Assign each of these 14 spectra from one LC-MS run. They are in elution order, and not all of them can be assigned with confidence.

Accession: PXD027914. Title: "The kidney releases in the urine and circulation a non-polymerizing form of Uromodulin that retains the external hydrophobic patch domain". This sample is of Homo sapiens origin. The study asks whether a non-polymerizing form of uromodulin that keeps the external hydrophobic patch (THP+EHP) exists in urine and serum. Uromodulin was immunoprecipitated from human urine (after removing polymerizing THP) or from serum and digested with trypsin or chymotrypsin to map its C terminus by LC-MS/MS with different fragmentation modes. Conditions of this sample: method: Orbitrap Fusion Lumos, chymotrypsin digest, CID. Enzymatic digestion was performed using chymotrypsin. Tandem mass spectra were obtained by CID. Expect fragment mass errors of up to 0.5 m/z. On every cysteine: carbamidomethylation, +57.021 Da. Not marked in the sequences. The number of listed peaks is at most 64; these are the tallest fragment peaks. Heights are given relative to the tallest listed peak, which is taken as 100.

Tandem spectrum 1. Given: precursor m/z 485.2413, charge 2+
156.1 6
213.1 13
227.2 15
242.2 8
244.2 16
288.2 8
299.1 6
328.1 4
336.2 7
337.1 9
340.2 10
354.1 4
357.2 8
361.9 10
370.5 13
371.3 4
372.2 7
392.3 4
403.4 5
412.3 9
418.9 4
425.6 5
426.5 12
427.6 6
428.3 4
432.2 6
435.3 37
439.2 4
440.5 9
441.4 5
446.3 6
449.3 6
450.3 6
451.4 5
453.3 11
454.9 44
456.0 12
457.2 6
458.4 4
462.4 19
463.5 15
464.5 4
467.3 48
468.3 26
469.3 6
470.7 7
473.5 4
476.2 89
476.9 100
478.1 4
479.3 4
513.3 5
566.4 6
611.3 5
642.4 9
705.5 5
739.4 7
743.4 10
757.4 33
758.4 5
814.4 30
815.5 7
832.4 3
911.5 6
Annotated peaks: {"156.1": "y1 +H", "213.1": "y2 +G", "328.1": "y3 +D", "357.2": "b3 +RLS", "513.3": "b5 +GV", "642.4": "b6 +E", "757.4": "b7 +D", "814.4": "b8 +G", "439.2": "y4-H2O", "340.2": "b3-NH3", "739.4": "b7-H2O", "242.2": "a2", "476.2": "prec-H2O++", "758.4": "b7 iso1", "815.5": "b8 iso1"}
Best hit: RLSGVEDGH
Conf.: 99%
Other candidates: none in contention
Species: Homo sapiens
Precursor neutral mass: 968.468 Da

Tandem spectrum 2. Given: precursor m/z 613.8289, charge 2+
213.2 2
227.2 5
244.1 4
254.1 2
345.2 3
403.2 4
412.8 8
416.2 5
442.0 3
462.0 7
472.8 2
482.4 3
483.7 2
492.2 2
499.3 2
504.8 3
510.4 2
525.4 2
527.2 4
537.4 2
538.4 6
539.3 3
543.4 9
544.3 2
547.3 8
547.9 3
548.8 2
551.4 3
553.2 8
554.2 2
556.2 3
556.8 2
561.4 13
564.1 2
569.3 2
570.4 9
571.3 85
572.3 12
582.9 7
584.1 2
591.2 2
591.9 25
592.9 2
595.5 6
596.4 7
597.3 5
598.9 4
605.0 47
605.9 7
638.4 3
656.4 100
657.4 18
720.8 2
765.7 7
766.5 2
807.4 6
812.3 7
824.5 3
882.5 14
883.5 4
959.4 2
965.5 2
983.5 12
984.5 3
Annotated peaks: {"403.2": "y4", "656.4": "y6 +PR", "882.5": "y8 +PE", "983.5": "y9 +T", "570.4": "y10++ +R", "244.1": "b2 +SR", "345.2": "b3 +T", "571.3": "b5 +PE", "824.5": "b7 +PR", "638.4": "y6-H2O", "227.2": "b2-NH3", "553.2": "b5-H2O", "807.4": "b7-NH3", "543.4": "a5", "561.4": "b10++ or y10-H2O++", "605.0": "prec-H2O++", "572.3": "b5 iso1", "657.4": "y6 iso1", "883.5": "y8 iso1", "984.5": "y9 iso1"}
Best hit: SRTPEPRPSLS
Conf.: 99%
Other candidates: none in contention
Species: Homo sapiens
Precursor neutral mass: 1225.643 Da

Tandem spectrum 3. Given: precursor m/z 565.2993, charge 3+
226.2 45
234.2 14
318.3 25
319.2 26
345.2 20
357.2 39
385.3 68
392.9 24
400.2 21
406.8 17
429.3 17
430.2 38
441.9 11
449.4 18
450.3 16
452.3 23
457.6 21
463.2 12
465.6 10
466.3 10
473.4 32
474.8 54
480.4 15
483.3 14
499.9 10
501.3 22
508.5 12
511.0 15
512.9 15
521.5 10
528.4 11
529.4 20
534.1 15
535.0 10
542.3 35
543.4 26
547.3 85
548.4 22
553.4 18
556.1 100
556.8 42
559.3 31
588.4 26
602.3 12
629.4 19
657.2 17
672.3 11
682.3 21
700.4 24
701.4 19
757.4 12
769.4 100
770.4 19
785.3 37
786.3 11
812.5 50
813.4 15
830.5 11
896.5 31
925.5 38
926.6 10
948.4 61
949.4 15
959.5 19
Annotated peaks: {"672.3": "y6", "769.4": "y7 +P", "385.3": "y7++", "441.9": "y8++ +L", "602.3": "b6", "812.5": "b8 +PI", "406.8": "b8++", "925.5": "b9 +L", "463.2": "b9++", "226.2": "b2-H2O", "357.2": "b3-H2O", "682.3": "b7-NH3", "559.3": "prec-H2O+++", "770.4": "y7 iso1", "813.4": "b8 iso1", "926.6": "b9 iso1"}
Best hit: SRMIGGPILPSERSGH
Conf.: 90%
Other candidates: none in contention
Species: Homo sapiens
Precursor neutral mass: 1692.876 Da

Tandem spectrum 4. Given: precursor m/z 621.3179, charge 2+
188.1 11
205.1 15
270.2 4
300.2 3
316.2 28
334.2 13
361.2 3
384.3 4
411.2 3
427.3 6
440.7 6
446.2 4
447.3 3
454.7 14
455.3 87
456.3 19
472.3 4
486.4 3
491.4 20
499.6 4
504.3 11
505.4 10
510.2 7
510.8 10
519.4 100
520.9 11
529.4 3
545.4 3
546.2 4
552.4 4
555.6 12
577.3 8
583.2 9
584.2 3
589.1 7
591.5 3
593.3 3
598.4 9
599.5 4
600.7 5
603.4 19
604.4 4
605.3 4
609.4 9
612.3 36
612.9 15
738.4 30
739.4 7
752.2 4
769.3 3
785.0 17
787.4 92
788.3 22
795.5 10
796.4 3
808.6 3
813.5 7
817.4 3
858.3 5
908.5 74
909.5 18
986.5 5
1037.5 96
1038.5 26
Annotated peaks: {"205.1": "y1 +W", "334.2": "y2 +E", "447.3": "y3 +L", "504.3": "y4 +G", "787.4": "y7 +PGQ[Deamidated]", "858.3": "y8 +A", "986.5": "y9 +Q", "384.3": "b3 +VRQ", "455.3": "b4 +A", "552.4": "b5 +P", "609.4": "b6 +G", "738.4": "b7 +Q[Deamidated]", "795.5": "b8 +G", "908.5": "b9 +L", "1037.5": "b10 +E", "519.4": "b10++", "188.1": "y1-NH3", "316.2": "y2-H2O", "769.3": "y7-H2O", "591.5": "b6-H2O", "427.3": "a4", "612.3": "prec-H2O++", "456.3": "b4 iso1", "739.4": "b7 iso1", "788.3": "y7 iso1", "796.4": "b8 iso1", "909.5": "b9 iso1", "1038.5": "b10 iso1"}
Best hit: VRQAPGQ[Deamidated]GLEW
Conf.: 99%
Other candidates: none in contention
Precursor neutral mass: 1240.621 Da

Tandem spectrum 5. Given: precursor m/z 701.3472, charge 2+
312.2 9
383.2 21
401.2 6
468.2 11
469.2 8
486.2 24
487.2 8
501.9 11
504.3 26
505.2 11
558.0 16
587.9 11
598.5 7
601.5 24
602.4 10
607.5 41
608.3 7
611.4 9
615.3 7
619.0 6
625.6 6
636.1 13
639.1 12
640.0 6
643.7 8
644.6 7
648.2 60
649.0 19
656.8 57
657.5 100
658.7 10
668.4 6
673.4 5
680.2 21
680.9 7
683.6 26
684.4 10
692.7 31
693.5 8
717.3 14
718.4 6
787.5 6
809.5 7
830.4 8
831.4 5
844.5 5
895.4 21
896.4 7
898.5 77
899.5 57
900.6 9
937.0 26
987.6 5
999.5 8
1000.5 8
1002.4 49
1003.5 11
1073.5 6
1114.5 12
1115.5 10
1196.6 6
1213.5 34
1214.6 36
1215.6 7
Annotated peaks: {"673.4": "y7", "898.5": "y9 +PQ", "999.5": "y10 +T", "504.3": "b5", "844.5": "b8 +PQD", "1114.5": "b11 +GNV", "1213.5": "b12 +V", "486.2": "b5-H2O", "1196.6": "b12-NH3", "692.7": "prec-H2O++", "487.2": "b5-H2O iso1", "505.2": "b5 iso1", "1115.5": "b11 iso1"}
Best hit: SLDSTPQDGNVVVA
Conf.: 99%
Other candidates: none in contention
Precursor neutral mass: 1400.680 Da

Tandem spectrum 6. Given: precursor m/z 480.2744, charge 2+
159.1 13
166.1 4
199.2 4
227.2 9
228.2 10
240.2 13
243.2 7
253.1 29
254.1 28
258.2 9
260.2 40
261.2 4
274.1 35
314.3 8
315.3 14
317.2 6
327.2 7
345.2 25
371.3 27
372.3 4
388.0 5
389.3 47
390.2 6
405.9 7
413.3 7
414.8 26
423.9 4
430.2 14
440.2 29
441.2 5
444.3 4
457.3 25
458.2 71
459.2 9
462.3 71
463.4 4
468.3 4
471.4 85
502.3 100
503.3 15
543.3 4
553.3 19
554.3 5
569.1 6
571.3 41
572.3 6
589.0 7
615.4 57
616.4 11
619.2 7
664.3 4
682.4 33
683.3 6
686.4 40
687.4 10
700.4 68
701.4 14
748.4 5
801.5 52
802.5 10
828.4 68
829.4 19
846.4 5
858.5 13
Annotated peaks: {"260.2": "y2 +KL", "389.3": "y3 +E", "502.3": "y4 +L", "615.4": "y5 +L", "686.4": "y6 +A", "801.5": "y7 +D", "858.5": "y8 +G", "159.1": "b2 +TG", "274.1": "b3 +D", "345.2": "b4 +A", "458.2": "b5 +L", "571.3": "b6 +L", "700.4": "b7 +E", "828.4": "b8 +K", "414.8": "b8++", "243.2": "y2-NH3", "371.3": "y3-H2O", "327.2": "b4-H2O", "440.2": "b5-H2O", "553.3": "b6-H2O", "682.4": "b7-H2O", "317.2": "a4", "543.3": "a6", "430.2": "a5 or y8++", "471.4": "prec-H2O++", "390.2": "y3 iso1", "441.2": "b5-H2O iso1", "459.2": "b5 iso1", "503.3": "y4 iso1", "554.3": "b6-H2O iso1", "572.3": "b6 iso1", "616.4": "y5 iso1", "683.3": "b7-H2O iso1", "687.4": "y6 iso1", "701.4": "b7 iso1", "802.5": "y7 iso1", "829.4": "b8 iso1"}
Best hit: TGDALLEKL
Conf.: 99%
Other candidates: none in contention
Species: Homo sapiens
Precursor neutral mass: 958.534 Da

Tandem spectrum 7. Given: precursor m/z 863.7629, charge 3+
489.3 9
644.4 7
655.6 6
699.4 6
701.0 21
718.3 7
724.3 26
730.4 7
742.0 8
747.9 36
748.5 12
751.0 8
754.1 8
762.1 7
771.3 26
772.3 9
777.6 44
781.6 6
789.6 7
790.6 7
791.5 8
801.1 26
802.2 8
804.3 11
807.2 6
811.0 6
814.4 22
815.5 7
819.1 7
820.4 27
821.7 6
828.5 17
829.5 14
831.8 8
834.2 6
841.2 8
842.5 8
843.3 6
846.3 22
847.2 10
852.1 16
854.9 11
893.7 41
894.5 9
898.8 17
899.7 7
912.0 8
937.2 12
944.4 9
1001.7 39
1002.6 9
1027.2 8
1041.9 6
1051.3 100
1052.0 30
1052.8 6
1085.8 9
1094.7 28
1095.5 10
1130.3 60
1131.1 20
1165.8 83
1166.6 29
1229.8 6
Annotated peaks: {"489.3": "y5", "804.3": "y8 +SEV", "801.1": "b15++", "893.7": "b17++ +GQ", "937.2": "b18++ +S", "1001.7": "b19++ +E", "1051.3": "b20++ +V", "1094.7": "b21++ +S", "1130.3": "b22++ +A", "1165.8": "b23++ +A", "777.6": "b23+++", "1229.8": "b24++ +Q", "699.4": "y7-H2O", "1085.8": "b21-H2O++", "701.0": "y14-H2O++ or b20+++", "820.4": "b24+++ or b16-H2O++"}
Best hit: SLRDGEATLEVDGTRGQSEVSAAQL
Conf.: 90%
Other candidates: none in contention
Species: Homo sapiens
Precursor neutral mass: 2588.267 Da

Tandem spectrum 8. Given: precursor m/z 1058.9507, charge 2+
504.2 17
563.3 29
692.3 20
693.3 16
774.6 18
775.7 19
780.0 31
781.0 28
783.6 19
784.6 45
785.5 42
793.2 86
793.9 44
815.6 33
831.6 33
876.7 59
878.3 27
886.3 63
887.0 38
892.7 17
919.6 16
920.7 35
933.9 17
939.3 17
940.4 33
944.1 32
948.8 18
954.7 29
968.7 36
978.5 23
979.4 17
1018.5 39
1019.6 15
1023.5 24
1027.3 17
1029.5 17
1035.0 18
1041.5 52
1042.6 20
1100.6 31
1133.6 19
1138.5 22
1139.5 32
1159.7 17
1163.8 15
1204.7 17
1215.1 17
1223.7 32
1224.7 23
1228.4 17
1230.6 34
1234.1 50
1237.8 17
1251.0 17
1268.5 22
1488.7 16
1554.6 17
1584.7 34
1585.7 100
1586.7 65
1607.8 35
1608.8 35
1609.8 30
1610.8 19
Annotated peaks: {"563.3": "y5", "692.3": "y6 +E", "1139.5": "y10", "1268.5": "y11 +E", "1488.7": "y13 +GY", "1585.7": "y14 +P", "793.2": "y14++", "886.3": "y15++ +W", "944.1": "y16++ +D", "978.5": "b8", "1554.6": "b13", "968.7": "b17++", "504.2": "a4", "979.4": "b8 iso1", "1586.7": "y14 iso1"}
Best hit: MVDWPGYESCQ[Deamidated]AEGPRAY
Conf.: 40%
Other candidates: EECRMSGECTSQVTISSVG, 5%
Precursor neutral mass: 2115.887 Da

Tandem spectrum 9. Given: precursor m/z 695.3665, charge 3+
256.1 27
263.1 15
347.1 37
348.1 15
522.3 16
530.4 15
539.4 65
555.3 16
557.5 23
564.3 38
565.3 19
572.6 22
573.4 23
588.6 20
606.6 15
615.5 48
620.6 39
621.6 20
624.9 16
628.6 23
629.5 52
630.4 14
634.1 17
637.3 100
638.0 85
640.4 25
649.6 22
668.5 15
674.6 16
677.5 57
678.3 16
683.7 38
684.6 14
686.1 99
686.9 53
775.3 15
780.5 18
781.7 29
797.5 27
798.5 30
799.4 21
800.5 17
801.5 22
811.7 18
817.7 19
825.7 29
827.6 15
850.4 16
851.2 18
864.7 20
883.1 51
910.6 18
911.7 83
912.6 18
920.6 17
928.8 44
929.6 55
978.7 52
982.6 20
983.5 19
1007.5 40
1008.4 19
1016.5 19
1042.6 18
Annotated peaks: {"263.1": "y2 +PF", "522.3": "y5 +SN[Deamidated]G", "910.6": "y8 +KFI", "1007.5": "y9 +P", "864.7": "y16++", "928.8": "y17++ +E", "978.7": "y18++ +V", "539.4": "b10++", "825.7": "b15++", "883.1": "b16++ +N[Deamidated]", "911.7": "b17++ +G", "530.4": "b10-H2O++", "1008.4": "y9 iso1"}
Best hit: KVEAANVHIDPKFISN[Deamidated]GPF
Conf.: 95%
Other candidates: none in contention
Species: Homo sapiens
Precursor neutral mass: 2083.078 Da

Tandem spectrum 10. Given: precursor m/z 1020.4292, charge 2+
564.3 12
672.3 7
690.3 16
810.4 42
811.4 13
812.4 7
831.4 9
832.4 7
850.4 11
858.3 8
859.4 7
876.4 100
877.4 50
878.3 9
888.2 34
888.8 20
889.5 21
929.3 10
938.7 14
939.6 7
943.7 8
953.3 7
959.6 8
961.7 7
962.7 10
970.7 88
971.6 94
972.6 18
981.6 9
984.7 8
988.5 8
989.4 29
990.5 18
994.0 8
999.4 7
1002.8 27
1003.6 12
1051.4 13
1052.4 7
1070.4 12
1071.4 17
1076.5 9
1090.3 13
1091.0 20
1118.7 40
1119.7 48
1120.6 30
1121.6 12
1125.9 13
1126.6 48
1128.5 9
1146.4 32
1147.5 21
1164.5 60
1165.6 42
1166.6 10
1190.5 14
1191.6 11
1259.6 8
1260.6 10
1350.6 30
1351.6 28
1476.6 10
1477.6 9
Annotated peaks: {"564.3": "y5", "876.4": "y8 +PNT", "989.4": "y9 +L", "1076.5": "y10 +S", "1190.5": "y12 +GG", "1350.6": "y13 +C", "690.3": "b7", "850.4": "b8 +C", "1051.4": "b11 +GGS", "1164.5": "b12 +L", "1476.6": "b15 +PNT", "858.3": "y8-H2O", "672.3": "b7-H2O", "1146.4": "b12-H2O", "877.4": "y8 iso1", "990.5": "y9 iso1", "1052.4": "b11 iso1", "1147.5": "b12-H2O iso1", "1165.6": "b12 iso1", "1191.6": "y12 iso1", "1351.6": "y13 iso1", "1477.6": "b15 iso1"}
Best hit: TSSEDAVCGGSLPNTPEGN[Deamidated]F
Conf.: 65%
Other candidates: TSSEDAVCGGSLPN[Deamidated]TPEGNF, 20%
The site of the modification is ambiguous.
Species: Homo sapiens
Precursor neutral mass: 2038.844 Da

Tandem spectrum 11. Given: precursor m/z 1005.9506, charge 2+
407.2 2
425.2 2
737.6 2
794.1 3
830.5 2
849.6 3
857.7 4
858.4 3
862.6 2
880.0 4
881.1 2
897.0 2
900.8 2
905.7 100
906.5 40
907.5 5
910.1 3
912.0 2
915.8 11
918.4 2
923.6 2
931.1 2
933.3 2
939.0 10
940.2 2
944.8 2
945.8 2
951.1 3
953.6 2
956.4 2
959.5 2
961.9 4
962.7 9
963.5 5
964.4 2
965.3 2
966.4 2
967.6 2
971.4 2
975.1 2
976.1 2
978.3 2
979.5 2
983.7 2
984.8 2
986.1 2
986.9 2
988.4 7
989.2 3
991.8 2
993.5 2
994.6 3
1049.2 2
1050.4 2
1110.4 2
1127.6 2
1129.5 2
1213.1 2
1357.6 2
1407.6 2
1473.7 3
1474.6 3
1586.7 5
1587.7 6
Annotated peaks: {"425.2": "y3 +QDY", "1473.7": "b13", "1586.7": "b14 +I", "915.8": "b16++ +QD", "1474.6": "b13 iso1"}
Best hit: EFVDITATN[Deamidated]HTNEIQDY
Conf.: 30%
Other candidates: SSYSRNHTYNTYIGQGY, 20%; EFVDITATNHTN[Deamidated]EIQDY, 20%
Precursor neutral mass: 2009.887 Da

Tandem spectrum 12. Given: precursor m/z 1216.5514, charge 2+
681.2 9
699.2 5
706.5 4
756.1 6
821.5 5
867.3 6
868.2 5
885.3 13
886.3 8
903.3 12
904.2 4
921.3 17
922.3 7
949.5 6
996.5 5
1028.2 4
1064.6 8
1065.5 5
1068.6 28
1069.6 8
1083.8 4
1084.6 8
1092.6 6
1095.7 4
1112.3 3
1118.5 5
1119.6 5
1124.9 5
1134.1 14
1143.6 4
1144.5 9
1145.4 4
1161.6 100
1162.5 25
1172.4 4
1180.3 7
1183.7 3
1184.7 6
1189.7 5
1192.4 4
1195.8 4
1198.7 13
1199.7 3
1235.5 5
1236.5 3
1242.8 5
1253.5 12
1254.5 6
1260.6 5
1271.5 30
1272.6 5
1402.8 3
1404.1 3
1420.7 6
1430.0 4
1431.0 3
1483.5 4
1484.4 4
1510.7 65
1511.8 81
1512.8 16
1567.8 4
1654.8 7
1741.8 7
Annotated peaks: {"706.5": "y6", "821.5": "y7 +D", "949.5": "y8 +Q", "1064.6": "y9 +D", "1161.6": "y10 +P", "1260.6": "y11 +V", "1420.7": "y12 +C", "1567.8": "y13 +M[Oxidation]", "1654.8": "y14 +S", "1741.8": "y15 +S", "1092.6": "y19++", "1172.4": "b10", "1271.5": "b11 +V", "1483.5": "b13 +PD", "1134.1": "b20++", "1143.6": "y10-H2O", "1144.5": "y10-NH3", "1253.5": "b11-H2O", "1065.5": "y9 iso1", "1145.4": "y10-NH3 iso1", "1162.5": "y10 iso1", "1272.6": "b11 iso1", "1484.4": "b13 iso1"}
Best hit: TFQQN[Deamidated]ASSM[Oxidation]CVPDQDTAIRVF
Conf.: 75%
Other candidates: TFQ[Deamidated]QNASSM[Oxidation]CVPDQDTAIRVF, 10%; TFQQ[Deamidated]NASSM[Oxidation]CVPDQDTAIRVF, 10%
The site of the modification is ambiguous.
Precursor neutral mass: 2431.088 Da

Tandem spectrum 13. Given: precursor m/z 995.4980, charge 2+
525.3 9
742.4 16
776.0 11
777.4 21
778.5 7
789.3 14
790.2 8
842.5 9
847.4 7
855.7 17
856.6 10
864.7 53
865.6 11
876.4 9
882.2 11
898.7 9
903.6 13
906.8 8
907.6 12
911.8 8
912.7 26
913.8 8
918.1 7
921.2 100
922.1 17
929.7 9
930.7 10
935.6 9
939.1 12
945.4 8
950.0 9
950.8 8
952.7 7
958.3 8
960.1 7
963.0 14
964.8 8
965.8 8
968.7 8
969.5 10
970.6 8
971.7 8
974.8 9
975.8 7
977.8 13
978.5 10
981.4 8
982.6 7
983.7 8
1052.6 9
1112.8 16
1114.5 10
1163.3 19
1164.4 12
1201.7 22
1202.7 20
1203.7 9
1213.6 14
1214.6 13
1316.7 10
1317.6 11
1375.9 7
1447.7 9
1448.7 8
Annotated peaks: {"777.4": "y7", "876.4": "y8 +V", "1201.7": "y11 +PID", "1316.7": "y12 +D", "1447.7": "y13 +M", "789.3": "b7", "1114.5": "b10 +PID", "1213.6": "b11 +V", "864.7": "b16++", "921.2": "b17++ +I", "525.3": "b5-H2O", "981.4": "b9-H2O", "778.5": "y7 iso1", "790.2": "b7 iso1", "1202.7": "y11 iso1", "1214.6": "b11 iso1", "1448.7": "y13 iso1"}
Best hit: NIESVMDPIDVKISDAIM
Conf.: 90%
Other candidates: none in contention
Species: Homo sapiens
Precursor neutral mass: 1988.981 Da

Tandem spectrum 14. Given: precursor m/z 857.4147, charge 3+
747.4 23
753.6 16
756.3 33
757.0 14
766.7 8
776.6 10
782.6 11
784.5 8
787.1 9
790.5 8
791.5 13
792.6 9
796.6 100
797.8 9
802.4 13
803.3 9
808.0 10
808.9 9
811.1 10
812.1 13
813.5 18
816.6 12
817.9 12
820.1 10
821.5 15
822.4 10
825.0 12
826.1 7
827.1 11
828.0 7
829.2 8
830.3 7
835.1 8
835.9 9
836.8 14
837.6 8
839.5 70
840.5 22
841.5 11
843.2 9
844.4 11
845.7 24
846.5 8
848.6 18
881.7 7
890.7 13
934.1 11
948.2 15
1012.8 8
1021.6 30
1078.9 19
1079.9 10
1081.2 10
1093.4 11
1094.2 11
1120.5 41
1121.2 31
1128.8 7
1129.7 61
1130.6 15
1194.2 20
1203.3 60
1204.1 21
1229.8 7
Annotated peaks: {"791.5": "y6", "796.6": "y13++", "1128.8": "y21++", "792.6": "y6 iso1"}
Best hit: LISAPAGPDGVTSPMREVDFDTFF picked at isotope +1
Conf.: 45%
Other candidates: none in contention
Precursor neutral mass: 2569.222 Da (M+1 peak)